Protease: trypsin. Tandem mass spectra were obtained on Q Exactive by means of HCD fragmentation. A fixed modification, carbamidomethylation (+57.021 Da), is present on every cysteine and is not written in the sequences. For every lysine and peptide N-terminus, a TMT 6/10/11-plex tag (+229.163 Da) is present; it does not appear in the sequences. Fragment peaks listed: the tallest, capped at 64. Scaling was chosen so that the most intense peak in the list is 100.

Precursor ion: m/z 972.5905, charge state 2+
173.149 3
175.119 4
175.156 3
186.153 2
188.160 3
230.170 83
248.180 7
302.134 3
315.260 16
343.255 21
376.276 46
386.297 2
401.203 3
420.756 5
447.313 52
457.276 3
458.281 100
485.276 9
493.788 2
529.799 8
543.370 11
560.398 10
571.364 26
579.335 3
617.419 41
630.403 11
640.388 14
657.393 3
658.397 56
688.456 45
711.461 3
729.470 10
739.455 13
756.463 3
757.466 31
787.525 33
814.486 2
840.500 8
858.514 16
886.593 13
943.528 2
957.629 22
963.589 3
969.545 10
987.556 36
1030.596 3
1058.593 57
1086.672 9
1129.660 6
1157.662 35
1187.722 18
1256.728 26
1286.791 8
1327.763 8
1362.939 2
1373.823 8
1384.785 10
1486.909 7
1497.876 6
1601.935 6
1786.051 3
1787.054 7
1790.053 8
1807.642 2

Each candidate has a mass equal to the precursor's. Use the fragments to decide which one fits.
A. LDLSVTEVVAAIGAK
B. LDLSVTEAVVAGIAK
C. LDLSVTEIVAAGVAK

(B)

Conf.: 99%
Peaks accounted for:
cleaved tag: 230.170
internal TEA: 302.134
a1: 315.260
b1: 343.255
y1: 376.276
internal VTEA: 401.203
y2: 447.313
b2: 458.281
a3: 543.370
y3: 560.398
b3: 571.364
y4: 617.419
a4: 630.403
b4-H2O: 640.388
b4: 658.397
y5: 688.456
a5: 729.470
b5-H2O: 739.455
b5: 757.466
y6: 787.525
b6-H2O: 840.500
b6: 858.514
y7: 886.593
y8: 957.629
prec-H2O++: 963.589
b7-H2O: 969.545
b7: 987.556
a8: 1030.596
b8: 1058.593
y9: 1086.672
a9: 1129.660
b9: 1157.662
y10: 1187.722
b10: 1256.728
y11: 1286.791
b11: 1327.763
y12: 1373.823
b12: 1384.785
y13: 1486.909
b13: 1497.876
y14: 1601.935